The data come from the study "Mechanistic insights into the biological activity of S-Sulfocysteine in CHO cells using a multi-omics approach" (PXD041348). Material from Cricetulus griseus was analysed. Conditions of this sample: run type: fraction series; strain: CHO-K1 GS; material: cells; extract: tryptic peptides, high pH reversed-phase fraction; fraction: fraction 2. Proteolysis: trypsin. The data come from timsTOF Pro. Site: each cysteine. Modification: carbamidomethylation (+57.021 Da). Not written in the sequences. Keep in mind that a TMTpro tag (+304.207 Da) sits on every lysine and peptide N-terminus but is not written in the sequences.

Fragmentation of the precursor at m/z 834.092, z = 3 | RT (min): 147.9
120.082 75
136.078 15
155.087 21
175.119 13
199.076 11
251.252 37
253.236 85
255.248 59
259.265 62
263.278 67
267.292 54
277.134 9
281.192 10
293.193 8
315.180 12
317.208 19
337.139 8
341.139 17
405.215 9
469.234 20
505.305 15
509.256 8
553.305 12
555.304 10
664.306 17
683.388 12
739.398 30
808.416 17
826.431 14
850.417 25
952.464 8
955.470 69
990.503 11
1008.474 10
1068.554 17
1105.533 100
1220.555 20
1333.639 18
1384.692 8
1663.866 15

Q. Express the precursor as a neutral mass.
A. The expression (m/z − 1.00728) × 3 evaluates to 2499.254 Da.

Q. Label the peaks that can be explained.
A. 1105.533 -> y10; 120.082 -> imm F; 955.470 -> b6; 739.398 -> b4; 850.417 -> y7; 1220.555 -> y11; 1333.639 -> y12; 808.416 -> b5-H2O; 1068.554 -> b7; 664.306 -> y5; 826.431 -> b5; 175.119 -> y1; 1008.474 -> y9

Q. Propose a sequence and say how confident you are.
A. EASFSELVLDPGTSVIDTCR, 0.99

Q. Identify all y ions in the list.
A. y1, y5, y7, y9, y10, y11 and y12.

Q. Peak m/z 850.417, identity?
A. Peak at m/z 850.417, assigned y7: the last 7 residues (SVIDTCR), charge 1+.

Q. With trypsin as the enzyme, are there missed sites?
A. There are none.